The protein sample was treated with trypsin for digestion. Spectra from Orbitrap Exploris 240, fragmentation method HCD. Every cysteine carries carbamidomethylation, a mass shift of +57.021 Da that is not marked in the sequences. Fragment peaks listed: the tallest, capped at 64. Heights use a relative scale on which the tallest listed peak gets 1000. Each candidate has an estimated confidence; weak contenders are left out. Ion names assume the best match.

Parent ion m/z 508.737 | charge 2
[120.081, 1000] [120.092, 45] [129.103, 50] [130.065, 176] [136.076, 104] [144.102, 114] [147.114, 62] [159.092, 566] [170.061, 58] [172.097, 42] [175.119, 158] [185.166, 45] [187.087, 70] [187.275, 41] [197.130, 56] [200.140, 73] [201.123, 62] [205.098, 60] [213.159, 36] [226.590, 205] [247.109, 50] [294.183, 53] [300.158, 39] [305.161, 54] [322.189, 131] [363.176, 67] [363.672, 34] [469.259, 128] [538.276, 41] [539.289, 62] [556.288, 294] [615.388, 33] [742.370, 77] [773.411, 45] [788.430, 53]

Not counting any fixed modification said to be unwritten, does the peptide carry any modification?
Yes, specifically cyclisation to pyroglutamate on the N-terminus.

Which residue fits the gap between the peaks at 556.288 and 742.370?
A residue mass of 186.079, that of tryptophan (W), matches the observed gap of 186.082.

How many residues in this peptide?
The peptide has 7 residues.

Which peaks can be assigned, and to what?
120.081 → imm(F)
136.076 → imm(Y)
159.092 → imm(W)
175.119 → y1
247.109 → a2
305.161 → y2-NH3
322.189 → y2
363.176 → y5-NH3 2+
469.259 → y3
538.276 → y4-H2O
556.288 → y4
742.370 → y5

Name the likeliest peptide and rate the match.
(-17.03)-QYWSFFR
Confidence: secure, 99%